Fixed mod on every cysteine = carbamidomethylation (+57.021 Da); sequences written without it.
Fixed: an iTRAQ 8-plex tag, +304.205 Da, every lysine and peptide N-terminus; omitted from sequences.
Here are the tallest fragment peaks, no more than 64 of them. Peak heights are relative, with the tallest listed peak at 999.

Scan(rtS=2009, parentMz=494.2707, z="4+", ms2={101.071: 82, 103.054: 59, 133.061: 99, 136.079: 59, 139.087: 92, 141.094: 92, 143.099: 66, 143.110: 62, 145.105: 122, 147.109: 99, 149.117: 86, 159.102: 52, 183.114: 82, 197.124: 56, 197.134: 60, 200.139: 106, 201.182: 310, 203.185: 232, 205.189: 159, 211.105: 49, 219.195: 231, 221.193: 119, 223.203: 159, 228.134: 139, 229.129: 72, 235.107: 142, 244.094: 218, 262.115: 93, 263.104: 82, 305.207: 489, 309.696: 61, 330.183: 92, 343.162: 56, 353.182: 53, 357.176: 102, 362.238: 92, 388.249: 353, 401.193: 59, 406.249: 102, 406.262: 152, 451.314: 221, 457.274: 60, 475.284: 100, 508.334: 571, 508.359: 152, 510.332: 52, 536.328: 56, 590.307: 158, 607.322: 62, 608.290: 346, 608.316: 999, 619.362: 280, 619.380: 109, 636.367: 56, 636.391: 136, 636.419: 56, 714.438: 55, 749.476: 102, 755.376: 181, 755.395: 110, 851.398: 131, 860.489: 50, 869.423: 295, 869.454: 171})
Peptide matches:
#1 TSDFNLDQLQGK [99%]
PTMs: only the fixed ones
Elemental formula: C72[13C]14H140N22[15N]2O28
Error: -7.2 ppm
Matched intensity: 37%
Cleavages seen: 8 of 11
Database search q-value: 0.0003
Source protein: Serotransferrin (TF, A0ABI7XZV6)
Protein positions: 123-134
Protein's organism: Felis catus
Measured neutral mass: 1973.054 Da
Assigned peaks: immonium Q (101.07) | internal-LDQ (357.18) | b1+ (406.26) | y1+ (451.31) | b2-H2O+ (475.28) | y2+ (508.33) | b3-H2O+ (590.31) | b3+ (608.32) | y3-NH3+ (619.36) | y3+ (636.39) | y4+ (749.48) | b4+ (755.40) | b5-H2O+ (851.40) | b5+ (869.42)

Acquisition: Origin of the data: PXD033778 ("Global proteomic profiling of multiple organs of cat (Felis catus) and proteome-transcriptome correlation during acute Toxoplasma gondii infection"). The sample was sourced from Felis catus. Sample details: time: 7 days post-infection. Proteolytic enzyme: trypsin. The spectra were recorded on TripleTOF 5600.